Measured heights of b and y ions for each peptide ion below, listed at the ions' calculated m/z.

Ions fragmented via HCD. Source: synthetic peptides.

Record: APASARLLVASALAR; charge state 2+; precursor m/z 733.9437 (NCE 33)
169.097	165	b(2)
175.119	999	y(1)
240.134	85	b(3)
246.156	44	y(2)
327.166	63	b(4)
359.240	31	y(3)
390.740	21	b(8)^2
398.203	24	b(5)
430.277	42	y(4)
440.274	46	b(9)^2
475.793	44	b(10)^2
517.309	59	y(5)
535.346	28	y(10)^2
554.305	83	b(6)
554.827	69	b(12)^2
570.864	53	y(11)^2
611.369	23	b(13)^2
614.380	51	y(12)^2
649.899	36	y(13)^2
687.415	143	y(7)
698.425	65	y(14)^2
780.473	51	b(8)
800.499	170	y(8)
879.541	77	b(9)
913.583	226	y(9)
950.578	45	b(10)
1037.610	42	b(11)
1108.647	152	b(12)
1221.731	57	b(13)
1292.769	154	b(14)

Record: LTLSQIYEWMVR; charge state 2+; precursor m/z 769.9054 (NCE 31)
175.119	101	y(1)
215.139	251	b(2)
274.187	65	y(2)
328.223	25	b(3)
405.228	106	y(3)
415.255	51	b(4)
543.314	66	b(5)
562.781	4	y(8)^2
591.307	259	y(4)
656.398	28	b(6)
720.350	259	y(5)
883.413	999	y(6)
996.497	598	y(7)
1124.556	312	y(8)
1211.588	616	y(9)
1324.672	215	y(10)
1425.719	34	y(11)

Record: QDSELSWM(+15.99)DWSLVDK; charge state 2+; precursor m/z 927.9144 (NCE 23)
147.113	159	y(1)
244.093	211	b(2)
262.140	664	y(2)
331.125	125	b(3)
361.208	198	y(3)
460.167	225	b(4)
474.292	126	y(4)
561.324	287	y(5)
573.251	308	b(5)
660.284	124	b(6)
698.334	140	y(11)^2
747.404	185	y(6)
806.372	93	y(13)^2
862.430	268	y(7)
1009.466	352	y(8)
1195.545	406	y(9)
1282.577	999	y(10)
1395.661	240	y(11)
1611.736	107	y(13)

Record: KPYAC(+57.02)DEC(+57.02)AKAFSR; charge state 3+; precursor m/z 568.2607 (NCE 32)
175.119	66	y(1)
226.155	113	b(2)
262.151	65	y(2)
304.679	61	y(5)^2
340.198	32	y(6)^2
368.160	9	b(6)^2
389.218	38	b(3)
409.219	178	y(3)
420.213	115	y(7)^2
432.681	17	b(7)^2
460.255	35	b(4)
480.257	537	y(4)
484.735	160	y(8)^2
512.697	8	b(8)^2
542.248	57	y(9)^2
608.352	258	y(5)
612.263	18	b(10)^2
620.286	20	b(5)
622.263	304	y(10)^2
647.781	18	b(11)^2
657.782	605	y(11)^2
679.389	184	y(6)
721.316	5	b(12)^2
735.313	106	b(6)
739.314	578	y(12)^2
764.832	5	b(13)^2
787.840	999	y(13)^2
839.419	122	y(7)
864.356	67	b(7)
968.462	86	y(8)
1024.386	33	b(8)
1083.489	105	y(9)
1095.423	65	b(9)
1223.518	4	b(10)
1243.519	106	y(10)
1314.557	133	y(11)
1477.620	31	y(12)